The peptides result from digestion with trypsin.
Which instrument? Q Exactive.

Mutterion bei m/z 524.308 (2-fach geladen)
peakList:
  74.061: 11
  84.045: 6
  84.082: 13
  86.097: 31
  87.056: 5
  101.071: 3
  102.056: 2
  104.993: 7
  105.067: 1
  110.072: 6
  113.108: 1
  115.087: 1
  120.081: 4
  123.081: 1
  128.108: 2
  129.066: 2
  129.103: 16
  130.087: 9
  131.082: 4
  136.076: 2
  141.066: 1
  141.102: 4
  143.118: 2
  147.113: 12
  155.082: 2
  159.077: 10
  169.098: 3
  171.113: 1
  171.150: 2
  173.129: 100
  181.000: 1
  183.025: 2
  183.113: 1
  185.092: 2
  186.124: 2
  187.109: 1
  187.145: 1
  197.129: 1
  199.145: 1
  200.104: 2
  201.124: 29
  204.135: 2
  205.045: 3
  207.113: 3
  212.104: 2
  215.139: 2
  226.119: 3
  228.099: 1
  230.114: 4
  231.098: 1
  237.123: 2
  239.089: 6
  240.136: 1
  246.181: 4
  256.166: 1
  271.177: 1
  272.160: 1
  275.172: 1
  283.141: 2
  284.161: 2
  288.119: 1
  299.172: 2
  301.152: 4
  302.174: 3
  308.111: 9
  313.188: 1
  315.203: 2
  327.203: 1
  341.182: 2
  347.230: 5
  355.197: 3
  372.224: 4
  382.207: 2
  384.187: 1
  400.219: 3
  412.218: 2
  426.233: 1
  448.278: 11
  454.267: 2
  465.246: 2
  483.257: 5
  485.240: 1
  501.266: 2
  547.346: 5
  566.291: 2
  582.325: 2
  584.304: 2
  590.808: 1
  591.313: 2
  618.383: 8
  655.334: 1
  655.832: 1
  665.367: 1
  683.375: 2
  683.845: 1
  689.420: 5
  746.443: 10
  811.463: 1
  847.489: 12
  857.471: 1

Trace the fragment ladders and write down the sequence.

In neutral form, the 2+ precursor at m/z 524.308 has a mass of 1046.601 Da.

y series, read from the C-terminus, beginning at water plus a proton (19.018):
y1 147.113: +128.095 = K
y2 246.181: +99.068 = V
y3 347.230: +101.049 = T
y4 448.278: +101.048 = T
y5 547.346: +99.068 = V
y6 618.383: +71.037 = A
y7 689.420: +71.037 = A
y8 746.443: +57.023 = G
y9 847.489: +101.046 = T
The last y ion falls 200.12 short of MH+, which corresponds to possibly L/I + S, or T + V (order not shown)

With a proton (1.007) as the starting point, the b ladder from the N-terminus reads:
b2 201.124: +200.117 = possibly L/I + S, or T + V (order not shown)
b3 302.174: +101.050 = T
b(n) 501.266: +199.092 = possibly A + Q (order not shown)

The steps fix <200.117>TGAAVTTVK, where a mass stands for residues that they leave open.

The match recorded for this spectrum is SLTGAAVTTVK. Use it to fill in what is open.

200.117: SL, 200.116 by calculation
Peptide mass: 1046.597 Da (calculated).

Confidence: 0.99
Assigned peaks: 147.113 y1, 246.181 y2, 347.230 y3, 448.278 y4, 547.346 y5, 618.383 y6, 689.420 y7, 746.443 y8, 847.489 y9, 201.124 b2, 302.174 b3, 501.266 b6, 129.103 y1-H2O, 130.087 y1-NH3, 183.113 b2-H2O, 284.161 b3-H2O, 341.182 b4-H2O, 412.218 b5-H2O, 483.257 b6-H2O, 582.325 b7-H2O, 683.375 b8-H2O, 173.129 a2, 101.071 internal-GA-CO, 129.066 internal-GA, 131.082 internal-TG-CO, 141.066 internal-TG-H2O, 143.118 internal-AV-CO, 159.077 internal-TG, 171.113 internal-AV, 187.145 internal-LT-CO, 197.129 internal-LT-H2O, 200.104 internal-GAA, 212.104 internal-TGA-H2O, 215.139 internal-LT, 230.114 internal-TGA, 272.160 internal-LTG, 299.172 internal-GAAV, 301.152 internal-TGAA, 74.061 immonium T, 84.082 immonium K-NH3, 86.097 immonium L/I